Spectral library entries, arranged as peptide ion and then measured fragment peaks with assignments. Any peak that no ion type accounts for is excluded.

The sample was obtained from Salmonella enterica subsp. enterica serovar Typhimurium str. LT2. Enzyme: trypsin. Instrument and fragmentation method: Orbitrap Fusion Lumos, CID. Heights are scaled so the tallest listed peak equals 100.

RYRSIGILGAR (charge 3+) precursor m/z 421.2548
158.092 3 y1-NH3
175.119 10 y1
208.634 3 y4²⁺
238.640 9 b3²⁺
273.150 3 b4-H2O²⁺
282.156 7 b4²⁺
286.151 3 y3-NH3
303.178 21 y3
367.208 5 b6²⁺
415.248 46 parent-H2O³⁺
415.580 100 parent-NH3³⁺
416.260 25 y4
423.751 3 b7²⁺
480.293 8 b8²⁺
508.804 28 b9²⁺
529.345 6 y5
535.811 2 b10-NH3²⁺
544.322 48 b10²⁺
546.278 6 b4-NH3
553.328 30 y10²⁺
586.367 16 y6
659.363 4 b5-NH3
699.451 9 y7
716.383 14 b6-NH3
786.484 4 y8
829.467 7 b7-NH3
ID confidence: 99%

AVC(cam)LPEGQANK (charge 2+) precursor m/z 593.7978
246.128 3 internal-C(cam)L-CO
261.157 1 y2
274.123 3 internal-C(cam)L
331.145 26 b3
332.194 3 y3
416.234 5 a4
444.229 28 b4
499.742 2 y9-H2O²⁺
508.747 68 y9²⁺
517.275 4 y5
541.283 1 b5
558.282 1 y10²⁺
584.795 1 parent-H2O²⁺
646.318 1 y6
670.326 3 b6
725.361 1 y7-H2O
726.345 4 y7-NH3
743.371 100 y7
855.406 4 b8
856.455 25 y8
926.444 3 b9
1016.486 15 y9
1040.487 3 b10
ID confidence: 99%